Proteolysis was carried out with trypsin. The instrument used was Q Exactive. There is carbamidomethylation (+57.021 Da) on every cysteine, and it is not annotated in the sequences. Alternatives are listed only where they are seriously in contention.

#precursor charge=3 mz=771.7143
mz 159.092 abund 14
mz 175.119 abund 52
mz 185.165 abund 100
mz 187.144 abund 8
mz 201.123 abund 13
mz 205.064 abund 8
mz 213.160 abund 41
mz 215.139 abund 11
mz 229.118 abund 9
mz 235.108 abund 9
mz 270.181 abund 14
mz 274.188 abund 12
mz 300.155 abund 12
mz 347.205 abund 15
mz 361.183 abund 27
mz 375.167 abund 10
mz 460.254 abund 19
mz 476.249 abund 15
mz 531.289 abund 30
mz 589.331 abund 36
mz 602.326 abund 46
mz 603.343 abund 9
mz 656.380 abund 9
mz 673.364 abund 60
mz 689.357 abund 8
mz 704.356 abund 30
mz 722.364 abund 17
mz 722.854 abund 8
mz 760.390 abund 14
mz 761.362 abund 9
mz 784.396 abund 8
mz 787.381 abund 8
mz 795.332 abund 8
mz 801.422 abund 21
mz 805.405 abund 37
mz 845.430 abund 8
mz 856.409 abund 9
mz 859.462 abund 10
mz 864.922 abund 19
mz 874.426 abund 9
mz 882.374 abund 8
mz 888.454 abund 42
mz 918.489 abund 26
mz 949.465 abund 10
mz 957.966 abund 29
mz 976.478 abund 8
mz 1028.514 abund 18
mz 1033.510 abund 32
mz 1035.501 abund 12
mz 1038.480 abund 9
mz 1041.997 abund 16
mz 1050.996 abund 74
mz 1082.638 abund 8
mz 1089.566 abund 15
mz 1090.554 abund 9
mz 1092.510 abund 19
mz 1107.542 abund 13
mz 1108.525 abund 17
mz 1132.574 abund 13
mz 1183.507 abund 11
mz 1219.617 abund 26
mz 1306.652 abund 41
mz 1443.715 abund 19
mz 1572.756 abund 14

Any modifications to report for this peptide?
No reportable modification.

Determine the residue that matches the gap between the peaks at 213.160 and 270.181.
The gap comes to 57.021. The residue that fits is glycine (G), residue mass 57.021.

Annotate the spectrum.
175.119 -> y1 +R | 347.205 -> y3 +AT | 476.249 -> y4 +E | 589.331 -> y5 +L | 704.356 -> y6 +D | 805.405 -> y7 +T | 918.489 -> y8 +L | 1033.510 -> y9 +D | 1132.574 -> y10 +V | 1219.617 -> y11 +S | 1306.652 -> y12 +S | 1443.715 -> y13 +H | 722.364 -> y13^2+ | 1572.756 -> y14 +E | 864.922 -> y16^2+ +GV | 957.966 -> y17^2+ +W | 1050.996 -> y19^2+ +GE | 1107.542 -> y20^2+ +L | 213.160 -> b2 +VL | 270.181 -> b3 +G | 856.409 -> y16-NH3^2+ | 1041.997 -> y19-H2O^2+ | 185.165 -> a2 | 187.144 -> internal LT-CO | 201.123 -> internal VE-CO | 215.139 -> internal LT | 229.118 -> internal VE | 300.155 -> internal LGE | 159.092 -> immonium W

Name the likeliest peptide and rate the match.
VLGEWGVEHSSVDLTDLEATR (confidence 99%)

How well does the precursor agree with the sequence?
The calculated m/z is 771.7168, so the error is -3.2 ppm.

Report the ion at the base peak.
The ion at m/z 185.165 is a2, corresponding to the first 2 residues (VL), charge 1+, minus CO.

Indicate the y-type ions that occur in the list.
y1, y3, y4, y5, y6, y7, y8, y9, y10, y11, y12, y13, y14, y16, y17, y19 and y20.

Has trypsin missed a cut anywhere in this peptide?
No, none.